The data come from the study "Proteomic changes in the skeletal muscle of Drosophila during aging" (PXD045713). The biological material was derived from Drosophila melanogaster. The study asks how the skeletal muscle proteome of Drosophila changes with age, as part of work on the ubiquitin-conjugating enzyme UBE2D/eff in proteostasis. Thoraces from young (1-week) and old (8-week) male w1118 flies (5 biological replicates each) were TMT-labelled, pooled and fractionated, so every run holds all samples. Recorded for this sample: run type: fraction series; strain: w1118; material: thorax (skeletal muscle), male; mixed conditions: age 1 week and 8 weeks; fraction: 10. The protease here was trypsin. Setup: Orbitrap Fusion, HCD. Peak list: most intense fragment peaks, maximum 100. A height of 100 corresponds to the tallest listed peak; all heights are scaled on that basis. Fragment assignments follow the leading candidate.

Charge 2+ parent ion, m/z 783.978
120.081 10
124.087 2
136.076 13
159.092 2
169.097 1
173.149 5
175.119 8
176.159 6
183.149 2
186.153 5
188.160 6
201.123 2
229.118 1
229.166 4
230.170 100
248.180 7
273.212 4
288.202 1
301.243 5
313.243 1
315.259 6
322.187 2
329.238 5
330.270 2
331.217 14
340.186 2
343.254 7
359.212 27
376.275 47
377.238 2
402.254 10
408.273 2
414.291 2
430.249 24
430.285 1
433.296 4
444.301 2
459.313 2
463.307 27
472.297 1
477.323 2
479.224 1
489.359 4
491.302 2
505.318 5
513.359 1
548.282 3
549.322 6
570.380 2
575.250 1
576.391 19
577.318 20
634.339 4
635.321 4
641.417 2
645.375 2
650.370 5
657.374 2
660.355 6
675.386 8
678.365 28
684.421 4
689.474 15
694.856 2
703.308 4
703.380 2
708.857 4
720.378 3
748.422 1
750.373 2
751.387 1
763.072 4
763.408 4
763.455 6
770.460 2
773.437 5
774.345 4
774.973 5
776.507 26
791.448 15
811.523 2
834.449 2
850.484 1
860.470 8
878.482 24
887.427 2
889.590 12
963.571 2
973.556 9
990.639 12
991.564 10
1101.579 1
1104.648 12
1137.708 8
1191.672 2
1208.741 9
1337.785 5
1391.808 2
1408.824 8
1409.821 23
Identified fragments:
- 376.28: y1
- 463.31: y2
- 576.39: y3
- 689.47: y4
- 776.51: y5
- 889.59: y6
- 990.64: y7
- 1137.71: y8
- 1208.74: y9
- 359.21: b1
- 430.25: b2
- 577.32: b3
- 678.37: b4
- 791.45: b5
- 878.48: b6
- 991.56: b7
- 1104.65: b8
- 1191.67: b9
- 660.36: b4-H2O
- 773.44: b5-H2O
- 860.47: b6-H2O
- 973.56: b7-H2O
- 331.22: a1
- 402.25: a2
- 549.32: a3
- 650.37: a4
- 763.46: a5
- 850.48: a6
- 963.57: a7
- 774.97: p-H2O++
- 201.12: LS internal
- 120.08: imm F
- 230.17: tag ion
First choice: (tmt)-EAFTLSLLSK(tmt) [secure]
PTMs: a TMT 6/10/11-plex tag on the N-terminus and a TMT 6/10/11-plex tag on K10
Share of listed intensity explained: 69%
Species: Drosophila melanogaster
Measured neutral mass: 1565.941 Da